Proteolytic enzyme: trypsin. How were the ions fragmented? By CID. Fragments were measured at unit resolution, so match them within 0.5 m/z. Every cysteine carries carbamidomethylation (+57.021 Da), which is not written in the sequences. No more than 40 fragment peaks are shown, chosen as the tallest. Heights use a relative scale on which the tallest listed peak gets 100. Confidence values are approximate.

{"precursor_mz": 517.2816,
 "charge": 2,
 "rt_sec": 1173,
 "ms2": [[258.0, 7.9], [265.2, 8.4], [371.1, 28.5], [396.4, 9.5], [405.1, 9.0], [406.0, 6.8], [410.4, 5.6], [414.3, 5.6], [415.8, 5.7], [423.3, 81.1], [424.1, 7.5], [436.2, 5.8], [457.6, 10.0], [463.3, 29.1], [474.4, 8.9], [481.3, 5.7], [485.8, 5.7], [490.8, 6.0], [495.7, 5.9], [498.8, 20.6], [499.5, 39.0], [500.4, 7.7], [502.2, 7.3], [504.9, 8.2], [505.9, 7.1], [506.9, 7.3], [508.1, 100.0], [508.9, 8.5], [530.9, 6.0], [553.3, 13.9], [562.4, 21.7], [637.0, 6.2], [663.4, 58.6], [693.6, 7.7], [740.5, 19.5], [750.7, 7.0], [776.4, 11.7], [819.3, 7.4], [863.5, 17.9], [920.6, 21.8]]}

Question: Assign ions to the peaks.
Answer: y9-H2O 2+ (423.3), y5 (463.3), parent-H2O 2+ (508.1), b6-H2O (553.3), y6 (562.4), y7 (663.4), y8 (776.4), y9 (863.5), y10 (920.6)

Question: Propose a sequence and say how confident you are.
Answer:
#1 IGSITVGDGSK	99%

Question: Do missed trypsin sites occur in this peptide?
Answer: None present.